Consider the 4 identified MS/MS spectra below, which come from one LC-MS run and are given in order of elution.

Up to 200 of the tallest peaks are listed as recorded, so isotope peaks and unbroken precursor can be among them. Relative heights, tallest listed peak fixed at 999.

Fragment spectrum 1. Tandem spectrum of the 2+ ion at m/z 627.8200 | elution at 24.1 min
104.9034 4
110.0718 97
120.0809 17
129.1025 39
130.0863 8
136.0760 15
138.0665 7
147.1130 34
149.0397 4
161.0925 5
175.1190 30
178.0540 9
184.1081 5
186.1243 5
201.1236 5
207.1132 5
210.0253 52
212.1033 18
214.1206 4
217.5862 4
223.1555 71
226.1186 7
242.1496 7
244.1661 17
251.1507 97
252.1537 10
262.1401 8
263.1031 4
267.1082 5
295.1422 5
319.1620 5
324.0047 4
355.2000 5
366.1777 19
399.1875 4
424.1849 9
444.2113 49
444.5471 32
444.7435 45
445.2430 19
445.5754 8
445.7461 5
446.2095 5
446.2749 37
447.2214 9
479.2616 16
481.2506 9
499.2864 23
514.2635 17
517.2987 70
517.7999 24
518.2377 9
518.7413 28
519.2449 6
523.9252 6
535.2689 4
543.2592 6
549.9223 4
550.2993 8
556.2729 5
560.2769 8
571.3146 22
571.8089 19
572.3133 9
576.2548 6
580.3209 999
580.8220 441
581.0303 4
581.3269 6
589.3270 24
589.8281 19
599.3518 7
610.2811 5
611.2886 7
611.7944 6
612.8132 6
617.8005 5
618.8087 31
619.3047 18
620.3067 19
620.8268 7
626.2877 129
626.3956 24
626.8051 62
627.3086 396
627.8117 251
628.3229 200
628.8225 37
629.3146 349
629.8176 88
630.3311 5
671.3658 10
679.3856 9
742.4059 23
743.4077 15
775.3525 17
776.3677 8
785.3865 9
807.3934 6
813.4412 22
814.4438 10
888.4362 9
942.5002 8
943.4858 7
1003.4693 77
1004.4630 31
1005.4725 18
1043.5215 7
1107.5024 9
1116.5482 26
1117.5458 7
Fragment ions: 147.1130 [y1 +K] | 244.1661 [y2 +P] | 499.2864 [y5 +PAS] | 671.3658 [y7 +TA] | 742.4059 [y8 +A] | 813.4412 [y9 +A] | 942.5002 [y10 +E] | 1043.5215 [y11 +T] | 212.1033 [b2 +NP] | 129.1025 [y1-H2O] | 130.0863 [y1-NH3] | 295.1422 [b3-H2O] | 424.1849 [b4-H2O] | 184.1081 [a2] | 618.8087 [prec-H2O²⁺] | 619.3047 [prec-H2O²⁺ M+1] | 743.4077 [y8 M+1] | 814.4438 [y9 M+1]
Best hit: NPTEAATAPASPK [strong, 90%]
Monoisotopic mass: 1253.6252 Da; Explained intensity: 7%; Cleavages seen: 8 of 12; From protein: Neural cell adhesion molecule 1 (Ncam1, A0A8I6ACD2); Protein positions: 996-1008; Observed mass: 1253.625 Da; Residues whose order the peaks leave open: N1-P2, T7-A8, P9-S11

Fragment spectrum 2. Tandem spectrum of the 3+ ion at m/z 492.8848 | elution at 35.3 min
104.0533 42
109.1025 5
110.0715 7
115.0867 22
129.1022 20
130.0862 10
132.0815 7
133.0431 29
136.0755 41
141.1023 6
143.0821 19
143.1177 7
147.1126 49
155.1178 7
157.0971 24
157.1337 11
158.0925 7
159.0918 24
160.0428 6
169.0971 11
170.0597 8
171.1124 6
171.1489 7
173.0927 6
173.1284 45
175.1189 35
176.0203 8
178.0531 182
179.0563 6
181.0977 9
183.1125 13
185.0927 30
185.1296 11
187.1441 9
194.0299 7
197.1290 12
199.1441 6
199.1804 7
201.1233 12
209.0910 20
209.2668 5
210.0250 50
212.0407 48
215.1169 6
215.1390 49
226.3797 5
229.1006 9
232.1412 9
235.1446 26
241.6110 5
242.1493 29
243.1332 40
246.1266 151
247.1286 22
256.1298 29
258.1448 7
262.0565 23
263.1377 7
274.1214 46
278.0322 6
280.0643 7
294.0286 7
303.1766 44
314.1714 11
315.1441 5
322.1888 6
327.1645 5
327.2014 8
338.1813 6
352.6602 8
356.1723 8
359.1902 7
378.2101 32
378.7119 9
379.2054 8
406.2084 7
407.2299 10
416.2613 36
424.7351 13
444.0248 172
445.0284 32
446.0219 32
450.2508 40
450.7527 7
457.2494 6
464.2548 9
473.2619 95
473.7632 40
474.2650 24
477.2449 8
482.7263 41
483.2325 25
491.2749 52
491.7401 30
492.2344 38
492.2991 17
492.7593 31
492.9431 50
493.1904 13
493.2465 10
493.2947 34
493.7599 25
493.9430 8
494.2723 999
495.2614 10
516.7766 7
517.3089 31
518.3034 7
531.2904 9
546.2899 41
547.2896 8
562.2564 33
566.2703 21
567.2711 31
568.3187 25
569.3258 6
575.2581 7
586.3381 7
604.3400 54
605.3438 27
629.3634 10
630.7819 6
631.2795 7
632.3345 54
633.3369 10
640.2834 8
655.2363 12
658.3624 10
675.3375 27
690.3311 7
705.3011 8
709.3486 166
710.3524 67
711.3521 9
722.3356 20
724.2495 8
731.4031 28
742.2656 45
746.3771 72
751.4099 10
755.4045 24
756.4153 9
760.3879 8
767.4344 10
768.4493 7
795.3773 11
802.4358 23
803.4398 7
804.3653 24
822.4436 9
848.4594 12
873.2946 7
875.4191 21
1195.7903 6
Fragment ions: 175.1189 [y1 +R] | 232.1412 [y2 +G] | 303.1766 [y3 +A] | 416.2613 [y4 +L] | 517.3089 [y5 +T] | 604.3400 [y6 +S] | 655.2363 [b6] | 742.2656 [b7 +S] | 873.2946 [b8 +M] | 158.0925 [y1-NH3] | 215.1169 [y2-NH3] | 586.3381 [y6-H2O] | 359.1902 [y7-H2O²⁺] | 724.2495 [b7-H2O] | 104.0533 [M immonium] | 110.0715 [H immonium] | 605.3438 [y6 M+1]
Best hit: GHESEDSMSTLAGR [strong, 90%]
Monoisotopic mass: 1475.6311 Da; Explained intensity: 8%; Cleavages seen: 8 of 13; From protein: Neogenin (Neo1, P97603); Protein positions: 1186-1199; Observed mass: 1475.633 Da; Residues whose order the peaks leave open: G1-D6

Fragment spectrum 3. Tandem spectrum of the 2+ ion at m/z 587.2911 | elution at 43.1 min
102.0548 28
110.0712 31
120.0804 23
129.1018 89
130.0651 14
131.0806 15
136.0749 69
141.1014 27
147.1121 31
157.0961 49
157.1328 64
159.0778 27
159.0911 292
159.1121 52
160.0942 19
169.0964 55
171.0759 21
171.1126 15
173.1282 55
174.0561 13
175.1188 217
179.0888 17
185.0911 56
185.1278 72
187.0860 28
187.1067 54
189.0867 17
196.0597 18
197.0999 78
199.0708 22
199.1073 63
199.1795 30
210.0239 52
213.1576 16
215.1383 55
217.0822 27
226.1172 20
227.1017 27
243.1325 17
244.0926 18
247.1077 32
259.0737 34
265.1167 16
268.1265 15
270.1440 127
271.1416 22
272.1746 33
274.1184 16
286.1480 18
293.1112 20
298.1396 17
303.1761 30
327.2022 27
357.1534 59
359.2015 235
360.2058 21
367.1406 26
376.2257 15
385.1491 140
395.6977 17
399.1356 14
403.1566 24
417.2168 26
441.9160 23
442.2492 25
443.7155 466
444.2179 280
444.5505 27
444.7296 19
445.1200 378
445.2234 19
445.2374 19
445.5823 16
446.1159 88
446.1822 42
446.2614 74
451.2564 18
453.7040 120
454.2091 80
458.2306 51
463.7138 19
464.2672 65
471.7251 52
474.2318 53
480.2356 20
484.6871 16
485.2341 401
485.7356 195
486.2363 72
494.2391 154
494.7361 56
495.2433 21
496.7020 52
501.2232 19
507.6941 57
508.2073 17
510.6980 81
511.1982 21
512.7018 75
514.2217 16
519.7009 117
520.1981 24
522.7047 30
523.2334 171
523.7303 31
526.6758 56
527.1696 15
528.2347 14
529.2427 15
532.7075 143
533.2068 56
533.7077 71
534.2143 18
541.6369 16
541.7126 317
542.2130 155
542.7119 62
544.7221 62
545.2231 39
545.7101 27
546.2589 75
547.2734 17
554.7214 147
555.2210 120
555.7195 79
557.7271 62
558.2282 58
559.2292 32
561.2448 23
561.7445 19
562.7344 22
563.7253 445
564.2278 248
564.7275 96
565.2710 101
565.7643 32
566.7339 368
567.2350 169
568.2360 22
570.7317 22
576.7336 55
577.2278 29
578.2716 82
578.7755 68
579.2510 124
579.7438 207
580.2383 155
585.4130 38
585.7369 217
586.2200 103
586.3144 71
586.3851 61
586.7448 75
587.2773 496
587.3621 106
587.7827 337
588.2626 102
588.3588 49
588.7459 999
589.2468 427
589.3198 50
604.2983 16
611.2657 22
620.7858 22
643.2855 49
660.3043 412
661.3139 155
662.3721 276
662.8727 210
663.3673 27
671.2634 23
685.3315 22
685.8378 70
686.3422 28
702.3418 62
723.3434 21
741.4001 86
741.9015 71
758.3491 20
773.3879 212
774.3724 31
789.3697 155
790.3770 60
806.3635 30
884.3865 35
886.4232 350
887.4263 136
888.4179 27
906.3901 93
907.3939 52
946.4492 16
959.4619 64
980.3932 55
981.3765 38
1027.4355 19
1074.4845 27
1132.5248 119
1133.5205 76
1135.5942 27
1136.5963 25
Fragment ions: 175.1188 [y1 +R] | 359.2015 [y3 +PS] | 474.2318 [y4 +D] | 702.3418 [y6 +LD] | 789.3697 [y7 +S] | 886.4232 [y8 +P] | 443.7155 [y8²⁺] | 494.2391 [y9²⁺ +T] | 187.1067 [b2 +VS] | 485.2341 [y9-H2O²⁺] | 529.2427 [y10-NH3²⁺] | 169.0964 [b2-H2O] | 270.1440 [b3-H2O] | 159.1121 [a2] | 360.2058 [y3 M+1] | 444.2179 [y8²⁺ M+1] | 485.7356 [y9-H2O²⁺ M+1] | 486.2363 [y9-H2O²⁺ M+2] | 494.7361 [y9²⁺ M+1] | 790.3770 [y7 M+1] | 887.4263 [y8 M+1]
Best hit: VSTPSLDDPSR [very strong, 99%]
Monoisotopic mass: 1172.5673 Da; Explained intensity: 19%; Cleavages seen: 7 of 10; Observed mass: 1172.568 Da; Residues whose order the peaks leave open: V1-S2, L6-D7, P9-S10

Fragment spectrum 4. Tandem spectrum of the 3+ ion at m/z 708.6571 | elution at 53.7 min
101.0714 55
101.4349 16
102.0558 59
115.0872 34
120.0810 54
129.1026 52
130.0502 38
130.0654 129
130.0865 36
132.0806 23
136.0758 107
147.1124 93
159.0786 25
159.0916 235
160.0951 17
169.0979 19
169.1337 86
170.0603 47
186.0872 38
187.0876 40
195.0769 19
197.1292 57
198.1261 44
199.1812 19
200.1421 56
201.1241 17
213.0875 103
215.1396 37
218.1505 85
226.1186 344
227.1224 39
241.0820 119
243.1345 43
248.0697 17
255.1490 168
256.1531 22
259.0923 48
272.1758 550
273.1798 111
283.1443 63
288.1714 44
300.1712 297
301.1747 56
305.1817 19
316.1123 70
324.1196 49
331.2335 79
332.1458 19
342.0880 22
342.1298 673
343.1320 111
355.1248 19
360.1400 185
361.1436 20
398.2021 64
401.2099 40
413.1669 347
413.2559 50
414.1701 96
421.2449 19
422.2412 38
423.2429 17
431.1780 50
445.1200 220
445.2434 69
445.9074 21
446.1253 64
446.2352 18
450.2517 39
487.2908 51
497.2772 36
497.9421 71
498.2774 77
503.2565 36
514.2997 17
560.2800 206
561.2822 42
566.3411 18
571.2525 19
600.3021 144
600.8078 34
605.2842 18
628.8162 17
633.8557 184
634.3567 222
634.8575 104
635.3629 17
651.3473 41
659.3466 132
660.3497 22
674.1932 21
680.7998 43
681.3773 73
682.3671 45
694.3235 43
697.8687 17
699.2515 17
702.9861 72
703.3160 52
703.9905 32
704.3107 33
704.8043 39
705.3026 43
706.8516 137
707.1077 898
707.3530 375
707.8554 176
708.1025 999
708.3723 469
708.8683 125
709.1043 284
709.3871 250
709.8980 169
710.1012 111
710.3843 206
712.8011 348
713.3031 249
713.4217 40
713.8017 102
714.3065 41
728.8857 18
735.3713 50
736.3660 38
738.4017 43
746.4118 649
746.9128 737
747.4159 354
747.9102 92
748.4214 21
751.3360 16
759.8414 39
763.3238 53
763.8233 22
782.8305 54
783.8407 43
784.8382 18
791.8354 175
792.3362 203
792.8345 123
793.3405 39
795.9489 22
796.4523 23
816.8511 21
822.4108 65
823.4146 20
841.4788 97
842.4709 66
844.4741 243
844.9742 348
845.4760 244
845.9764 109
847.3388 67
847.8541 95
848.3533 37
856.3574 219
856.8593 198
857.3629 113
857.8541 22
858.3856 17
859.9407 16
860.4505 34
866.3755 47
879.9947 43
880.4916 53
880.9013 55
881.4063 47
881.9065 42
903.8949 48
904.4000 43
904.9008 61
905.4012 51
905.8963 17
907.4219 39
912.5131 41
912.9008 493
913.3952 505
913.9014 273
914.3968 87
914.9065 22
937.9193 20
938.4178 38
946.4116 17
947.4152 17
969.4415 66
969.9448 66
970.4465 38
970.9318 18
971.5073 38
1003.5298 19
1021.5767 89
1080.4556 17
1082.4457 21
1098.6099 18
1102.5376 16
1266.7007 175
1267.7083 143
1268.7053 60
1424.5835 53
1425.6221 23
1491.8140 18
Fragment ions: 147.1124 [y1 +K] | 450.2517 [y3 +M[+15.9949]R] | 283.1443 [y4²⁺ +D] | 694.3235 [y5 +E] | 866.3755 [y7 +GD] | 1082.4457 [y9 +SE] | 1424.5835 [y13] | 712.8011 [y13²⁺] | 763.3238 [y14²⁺ +T] | 791.8354 [y15²⁺ +G] | 856.3574 [y16²⁺ +E] | 912.9008 [y17²⁺ +L] | 969.4415 [y18²⁺ +L] | 300.1712 [b2 +WL] | 413.2559 [b3 +L] | 129.1026 [y1-H2O] | 130.0865 [y1-NH3] | 680.7998 [y13-CH4SO²⁺] | 759.8414 [y15-CH4SO²⁺] | 782.8305 [y15-H2O²⁺] | 847.8541 [y16-NH3²⁺] | 880.9013 [y17-CH4SO²⁺] | 903.8949 [y17-H2O²⁺] | 682.3671 [b6-H2O] | 272.1758 [a2] | 702.9861 [prec-NH3³⁺] | 102.0558 [E immonium] | 159.0916 [W immonium] | 160.0951 [W immonium M+1] | 273.1798 [a2 M+1] | 301.1747 [b2 M+1] | 703.3160 [prec-NH3³⁺ M+1] | 713.3031 [y13²⁺ M+1] | 713.8017 [y13²⁺ M+2] | 714.3065 [y13²⁺ M+3] | 763.8233 [y14²⁺ M+1] | 792.3362 [y15²⁺ M+1] | 792.8345 [y15²⁺ M+2] | 793.3405 [y15²⁺ M+3] | 848.3533 [y16-NH3²⁺ M+1] | 856.8593 [y16²⁺ M+1] | 857.3629 [y16²⁺ M+2] | 881.4063 [y17-CH4SO²⁺ M+1] | 881.9065 [y17-CH4SO²⁺ M+2] | 904.4000 [y17-H2O²⁺ M+1] | 904.9008 [y17-H2O²⁺ M+2] | 905.4012 [y17-H2O²⁺ M+3] | 913.3952 [y17²⁺ M+1] | 913.9014 [y17²⁺ M+2] | 914.3968 [y17²⁺ M+3] | 969.9448 [y18²⁺ M+1] | 970.4465 [y18²⁺ M+2]
Best hit: WLLEGTPSSASEGDEDM[+15.9949]RK [very strong, 99%]
Monoisotopic mass: 2122.9477 Da; Explained intensity: 29%; Cleavages seen: 12 of 18; From protein: Paralemmin-1 (Palm, Q920Q0); Protein positions: 54-72; Observed mass: 2122.949 Da; Residues whose order the peaks leave open: P7-A10, S11-E12, G13-D14, M17-R18

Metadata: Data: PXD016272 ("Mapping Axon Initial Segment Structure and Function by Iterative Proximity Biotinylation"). The sample is from Rattus norvegicus. Conditions of this sample: strain: Sprague-Dawley; material: primary hippocampal neurons; extract: streptavidin pull-down of biotinylated proteins. Digestion: trypsin. Fragment ions were generated by HCD.